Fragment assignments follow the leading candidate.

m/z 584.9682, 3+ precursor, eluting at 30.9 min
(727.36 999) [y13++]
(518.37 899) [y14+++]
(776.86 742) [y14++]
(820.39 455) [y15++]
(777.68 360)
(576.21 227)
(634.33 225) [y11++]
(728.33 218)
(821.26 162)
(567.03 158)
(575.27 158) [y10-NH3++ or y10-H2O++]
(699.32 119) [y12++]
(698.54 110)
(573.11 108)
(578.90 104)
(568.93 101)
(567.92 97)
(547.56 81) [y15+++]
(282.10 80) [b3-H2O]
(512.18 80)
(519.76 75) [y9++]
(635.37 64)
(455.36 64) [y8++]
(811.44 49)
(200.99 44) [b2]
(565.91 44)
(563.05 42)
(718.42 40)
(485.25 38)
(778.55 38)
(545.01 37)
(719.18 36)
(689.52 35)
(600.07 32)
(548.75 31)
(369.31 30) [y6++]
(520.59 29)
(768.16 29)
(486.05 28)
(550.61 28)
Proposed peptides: {"ISVGETQEATHPNTLR": 0.99}
Modifications: none
Chemical formula: C73H121N23O27
Explained intensity: 63%
Bonds covered: 8 of 15
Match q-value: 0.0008
Observed mass: 1751.883 Da

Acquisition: Peptides were produced with trypsin as the protease. The experiment used CID for fragmentation. MS2 resolution: low (0.5 m/z tolerance).